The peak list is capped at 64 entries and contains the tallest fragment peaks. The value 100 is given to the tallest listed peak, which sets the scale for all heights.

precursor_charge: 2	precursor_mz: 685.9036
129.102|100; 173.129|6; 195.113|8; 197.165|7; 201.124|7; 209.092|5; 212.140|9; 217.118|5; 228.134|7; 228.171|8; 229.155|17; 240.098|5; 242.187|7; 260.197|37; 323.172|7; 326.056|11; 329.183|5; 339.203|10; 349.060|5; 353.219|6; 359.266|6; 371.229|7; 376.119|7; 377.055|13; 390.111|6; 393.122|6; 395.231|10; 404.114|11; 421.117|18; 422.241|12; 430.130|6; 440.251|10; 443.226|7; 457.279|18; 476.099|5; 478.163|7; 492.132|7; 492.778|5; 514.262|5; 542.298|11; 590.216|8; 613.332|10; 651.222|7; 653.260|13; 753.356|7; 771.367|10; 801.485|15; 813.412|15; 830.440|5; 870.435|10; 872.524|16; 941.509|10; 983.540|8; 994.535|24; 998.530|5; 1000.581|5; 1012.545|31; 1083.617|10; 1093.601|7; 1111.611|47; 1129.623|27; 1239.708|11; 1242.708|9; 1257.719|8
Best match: KIEQAGGEKAVKL (confidence 99%)
Modified residues: none; Formula: C60H107N17O19; Calculated mass: 1369.7929 Da; Mass error: -0.2 ppm; Backbone bonds with an ion: 10 of 12; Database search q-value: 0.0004; Source protein: Probable methylcrotonoyl-CoA carboxylase beta chain, mitochondrial (mccc-2, P34385); Residues: 107-119; Residues the ladder does not order: G6-E8
Marked peaks: 242.187 b2, 260.197 y2, 329.183 internal-EKA, 353.219 b3-H2O, 359.266 y3, 371.229 b3, 801.485 y8, 813.412 b8, 872.524 y9, 941.509 b9, 994.535 b10-H2O, 1000.581 y10, 1012.545 b10, 1083.617 a11, 1093.601 b11-H2O, 1111.611 b11, 1129.623 y11, 1239.708 b12, 1242.708 y12

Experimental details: Source organism: Caenorhabditis elegans. Meiotic nuclei isolated from young adults; anti-HA immunoprecipitation of SYP-4::HA, SDS-PAGE, in-gel trypsin or chymotrypsin digestion; nanoLC C18 (HSS T3) coupled to Orbitrap Fusion Lumos, positive mode, data-dependent MS/MS; Mascot search with phospho (STY). Sample details: strain: syp-4::ha(ie29); gfp::cosa-1(meIs8); genotype: HA-tagged SYP-4, GFP-tagged COSA-1; material: meiotic nuclei from germline; time: young adult (48 hours after L1); medium: peptone-enriched nematode growth medium with E. coli OP50; treatment: bait: anti-HA antibody (SYP-4::HA); extract: anti-HA immunoprecipitation, in-gel digestion. Peptides were produced with chymotrypsin as the protease.